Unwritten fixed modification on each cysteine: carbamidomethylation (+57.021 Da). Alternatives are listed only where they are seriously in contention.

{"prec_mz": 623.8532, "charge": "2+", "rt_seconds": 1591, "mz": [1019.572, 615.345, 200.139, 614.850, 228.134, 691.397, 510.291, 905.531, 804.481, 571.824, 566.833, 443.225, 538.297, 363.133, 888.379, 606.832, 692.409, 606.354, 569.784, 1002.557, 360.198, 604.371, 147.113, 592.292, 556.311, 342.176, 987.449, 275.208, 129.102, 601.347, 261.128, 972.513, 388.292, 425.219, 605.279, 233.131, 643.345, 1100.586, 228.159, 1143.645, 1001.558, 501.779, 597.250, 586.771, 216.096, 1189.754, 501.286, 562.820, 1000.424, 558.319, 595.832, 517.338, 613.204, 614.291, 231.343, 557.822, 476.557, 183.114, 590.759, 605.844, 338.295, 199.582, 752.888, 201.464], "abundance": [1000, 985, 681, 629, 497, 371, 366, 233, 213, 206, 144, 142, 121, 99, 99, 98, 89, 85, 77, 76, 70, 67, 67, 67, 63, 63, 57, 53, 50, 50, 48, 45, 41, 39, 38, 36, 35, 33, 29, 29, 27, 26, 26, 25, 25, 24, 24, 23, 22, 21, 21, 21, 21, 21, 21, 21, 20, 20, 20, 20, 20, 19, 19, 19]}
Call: NINTISSELKK (99%)
Mods: none
Monoisotopic mass: 1245.6929 Da
Error: -0.8 ppm
Intensity explained: 80%
Precursor neutral mass: 1245.692 Da
Order not shown by the fragments: none
Peak annotations: 129.102 y1-H2O, 147.113 y1, 200.139 a2, 216.096 int NT, 228.134 b2, 275.208 y2, 342.176 b3, 388.292 y3, 425.219 b4-H2O, 443.225 b4, 501.286 y9-H2O^2, 501.779 y9-NH3^2, 510.291 y9^2, 517.338 y4, 538.297 b5-H2O, 556.311 b5, 557.822 y10-H2O^2, 558.319 y10-NH3^2, 566.833 y10^2, 604.371 y5, 614.850 precursor-H2O^2, 615.345 precursor-NH3^2, 643.345 b6, 691.397 y6, 804.481 y7, 905.531 y8, 972.513 b9, 1001.558 y9-H2O, 1002.557 y9-NH3, 1019.572 y9, 1100.586 b10

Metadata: The sample: run type: standard. Ions fragmented via HCD. The sample consists of synthetic peptides.